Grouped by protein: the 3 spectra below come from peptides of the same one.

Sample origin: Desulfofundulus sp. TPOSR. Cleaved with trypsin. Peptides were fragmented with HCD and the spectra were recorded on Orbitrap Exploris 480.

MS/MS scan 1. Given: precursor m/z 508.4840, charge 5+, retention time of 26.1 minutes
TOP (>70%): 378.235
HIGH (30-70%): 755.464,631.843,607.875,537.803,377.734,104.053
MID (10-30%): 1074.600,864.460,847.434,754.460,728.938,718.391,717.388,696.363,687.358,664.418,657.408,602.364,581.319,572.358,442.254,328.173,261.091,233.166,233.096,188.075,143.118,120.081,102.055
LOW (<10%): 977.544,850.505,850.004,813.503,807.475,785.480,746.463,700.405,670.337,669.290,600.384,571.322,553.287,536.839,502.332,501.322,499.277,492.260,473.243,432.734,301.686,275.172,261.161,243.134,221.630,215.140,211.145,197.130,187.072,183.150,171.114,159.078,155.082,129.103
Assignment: GRNPQTGEEIEIAAARVPVFKAGK, 99%
Assignments: Imm-E 102.055; Imm-F 120.081; y1-H2O 129.103; y3 275.172; b3 328.173; y9++ 501.322; y10++ 536.839; b5 553.287; y11++ 572.358; y12++ 607.875; y13++ 664.418; y14++ 728.938; y7 746.463; y15++ 785.480; b16++ 847.434; y16++ 850.004; y16++ 13C 850.505
Probable second peptide in the scan: METSPLFDGIREK/3 at m/z 508.26, with b2 261.091; y5 602.364; y6 717.388; y7 864.460; y8 977.544; y9 1074.600

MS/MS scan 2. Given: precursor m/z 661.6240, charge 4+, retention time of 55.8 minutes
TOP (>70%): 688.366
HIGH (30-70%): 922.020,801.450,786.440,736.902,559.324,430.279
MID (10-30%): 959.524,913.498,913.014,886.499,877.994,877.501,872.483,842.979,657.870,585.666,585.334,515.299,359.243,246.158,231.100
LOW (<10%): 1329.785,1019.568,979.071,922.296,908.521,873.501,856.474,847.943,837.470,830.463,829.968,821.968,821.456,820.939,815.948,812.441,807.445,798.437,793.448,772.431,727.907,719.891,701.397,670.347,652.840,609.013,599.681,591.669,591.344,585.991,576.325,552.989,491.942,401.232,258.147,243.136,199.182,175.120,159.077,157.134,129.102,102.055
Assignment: TELTKKDAEKAVSAVLSAIEEALAR, 99%
Assignments: Imm-E 102.055; internal-SA 159.077; y1 175.120; b2 231.100; internal-EL 243.136; y2 246.158; internal-EK 258.147; y3 359.243; y7++ 401.232; y4 430.279; y5 559.324; b12++ 657.870; y6-H2O 670.347; y6 688.366; b14-H2O++ 727.907; b14++ 736.902; b15++ 786.440; b7-H2O 798.437; y7 801.450; b16++ 842.979; y8 872.483; b17-H2O++ 877.501; b17-NH3++ 877.994; b17++ 886.499; b18-H2O++ 913.014; b18-NH3++ 913.498; b18++ 922.020; y9 959.524

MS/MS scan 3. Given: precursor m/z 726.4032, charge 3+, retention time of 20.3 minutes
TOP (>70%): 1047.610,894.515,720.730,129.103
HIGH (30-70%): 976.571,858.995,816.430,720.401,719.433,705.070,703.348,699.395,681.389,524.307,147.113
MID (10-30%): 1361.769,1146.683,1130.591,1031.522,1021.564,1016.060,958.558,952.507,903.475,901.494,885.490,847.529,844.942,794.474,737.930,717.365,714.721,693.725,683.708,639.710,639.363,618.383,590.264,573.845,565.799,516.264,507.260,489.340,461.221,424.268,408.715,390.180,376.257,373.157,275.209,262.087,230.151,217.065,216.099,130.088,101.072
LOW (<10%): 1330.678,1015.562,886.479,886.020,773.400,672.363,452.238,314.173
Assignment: M[Oxidation]NKAELISQVAEKTELTKK, 99%
Assignments: Imm-Q 101.072; y1-H2O 129.103; y1-NH3 130.088; y1 147.113; internal-SQ 216.099; internal-KT 230.151; b2 262.087; y2 275.209; internal-AEL 314.173; b3-NH3 373.157; y3 376.257; b3 390.180; b7++ 408.715; y7++ 424.268; b8++ 452.238; b4 461.221; y4 489.340; b9-H2O++ 507.260; b9++ 516.264; y9++ 524.307; b10++ 565.799; y10++ 573.845; b5 590.264; y5 618.383; y12++ 681.389; b6 703.348; p-CH4SO+++ 705.070; y6 719.433; p-H2O+++ 720.401; p-NH3+++ 720.730; y13++ 737.930; y14++ 794.474; b7 816.430; b15++ 844.942; y7 847.529; y15++ 858.995; y16++ 894.515; y17++ 958.558; y8 976.571; b9 1031.522; y9 1047.610; b10 1130.591; y10 1146.683; b12 1330.678; y12 1361.769

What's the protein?
DNA-binding protein HU-beta (SAMN02745219_01013, A0A1M6DV52, Desulfofundulus thermosubterraneus).

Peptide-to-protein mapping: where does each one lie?
MNKAELISQVAEKTELTKK (1-19), TELTKKDAEKAVSAVLSAIEEALAR (14-38), GRNPQTGEEIEIAAARVPVFKAGK (60-83).

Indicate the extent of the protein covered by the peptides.
Together they cover 62 out of 92 residues (67%).